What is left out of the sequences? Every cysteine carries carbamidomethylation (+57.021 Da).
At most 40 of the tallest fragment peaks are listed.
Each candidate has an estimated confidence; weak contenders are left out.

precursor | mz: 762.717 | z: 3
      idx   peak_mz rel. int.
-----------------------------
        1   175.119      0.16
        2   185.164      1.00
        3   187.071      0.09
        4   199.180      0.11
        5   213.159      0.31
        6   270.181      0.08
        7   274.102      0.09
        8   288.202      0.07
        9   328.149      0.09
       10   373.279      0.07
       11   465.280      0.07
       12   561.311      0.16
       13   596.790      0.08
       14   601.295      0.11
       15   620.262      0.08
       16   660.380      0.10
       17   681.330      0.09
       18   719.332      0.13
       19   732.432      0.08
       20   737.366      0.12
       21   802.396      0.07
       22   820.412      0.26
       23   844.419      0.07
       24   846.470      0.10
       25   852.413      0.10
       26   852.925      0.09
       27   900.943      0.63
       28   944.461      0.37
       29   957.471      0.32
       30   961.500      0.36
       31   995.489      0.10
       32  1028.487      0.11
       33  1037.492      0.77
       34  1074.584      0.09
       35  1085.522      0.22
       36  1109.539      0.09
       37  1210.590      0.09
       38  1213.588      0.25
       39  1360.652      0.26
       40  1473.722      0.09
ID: LVGESPTELFQQHCVSWLR, near certain
Elemental formula: C102H156N28O30S | Monoisotopic mass: 2285.1263 Da | Source protein: Proline-, glutamic acid- and leucine-rich protein 1 (PELP1, Q8IZL8) | Protein positions: 115-133 | Neutral mass: 2285.129 Da
Peak annotations: y1 (175.12), y2 (288.20), y4 (561.31), y5 (660.38), y6 (820.41), y7 (957.47), y8 (1085.52), y9 (1213.59), y10 (1360.65), y11^2+ (737.37), y13^2+ (852.41), y14^2+ (900.94), y15^2+ (944.46), y17^2+ (1037.49), b2 (213.16), b3 (270.18), y6-H2O (802.40), y17-H2O^2+ (1028.49), a2 (185.16), internal-GE (187.07), internal-GES (274.10), internal-PTE (328.15)

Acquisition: Organism(s): Homo sapiens. Conditions of this sample: strain: K562; treatment: none (nuclear proteome); extract: nuclear extract, FASP digest; method: label-free, SAX fractionation; fraction: SAX pH 4. The data were collected using HCD fragmentation.